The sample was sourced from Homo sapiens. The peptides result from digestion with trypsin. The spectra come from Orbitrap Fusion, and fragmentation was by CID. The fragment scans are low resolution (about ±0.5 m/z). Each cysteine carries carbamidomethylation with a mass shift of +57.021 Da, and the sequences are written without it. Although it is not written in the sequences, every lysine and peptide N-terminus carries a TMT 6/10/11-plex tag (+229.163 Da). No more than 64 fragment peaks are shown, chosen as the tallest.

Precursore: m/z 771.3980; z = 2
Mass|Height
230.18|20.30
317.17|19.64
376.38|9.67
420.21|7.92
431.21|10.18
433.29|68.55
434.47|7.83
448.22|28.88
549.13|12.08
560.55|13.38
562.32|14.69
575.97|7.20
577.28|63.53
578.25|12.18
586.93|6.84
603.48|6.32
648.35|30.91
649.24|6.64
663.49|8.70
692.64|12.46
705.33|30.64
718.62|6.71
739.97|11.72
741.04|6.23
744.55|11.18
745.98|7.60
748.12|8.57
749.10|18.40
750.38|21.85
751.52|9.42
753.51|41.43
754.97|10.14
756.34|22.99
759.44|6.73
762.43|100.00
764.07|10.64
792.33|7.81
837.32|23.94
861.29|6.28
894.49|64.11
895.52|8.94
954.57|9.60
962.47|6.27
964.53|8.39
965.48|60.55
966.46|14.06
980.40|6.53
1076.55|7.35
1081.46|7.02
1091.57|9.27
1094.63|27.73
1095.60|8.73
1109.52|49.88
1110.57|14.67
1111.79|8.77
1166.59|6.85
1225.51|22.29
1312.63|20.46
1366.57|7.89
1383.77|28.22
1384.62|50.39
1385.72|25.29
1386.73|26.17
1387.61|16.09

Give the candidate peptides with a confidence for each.
1. SMEAGSSTEGK	99%

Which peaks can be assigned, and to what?
376.38 y1, 433.29 y2, 562.32 y3, 663.49 y4, 750.38 y5, 837.32 y6, 894.49 y7, 965.48 y8, 1094.63 y9, 1225.51 y10, 317.17 b1, 448.22 b2, 577.28 b3, 648.35 b4, 705.33 b5, 792.33 b6, 980.40 b8, 1109.52 b9, 1166.59 b10, 1076.55 y9-H2O, 431.21 b2-NH3, 861.29 b7-H2O, 962.47 b8-H2O, 1091.57 b9-H2O, 420.21 a2, 549.13 a3, 1081.46 a9, 762.43 precursor-H2O++, 434.47 y2 13C, 578.25 b3 13C, 649.24 b4 13C, 751.52 y5 13C, 895.52 y7 13C, 966.46 y8 13C, 1095.60 y9 13C, 1110.57 b9 13C

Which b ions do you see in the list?
b1, b2, b3, b4, b5, b6, b8, b9 and b10.

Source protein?
Solute carrier family 23 member 2 (SLC23A2, Q9UGH3), residues 12 to 22.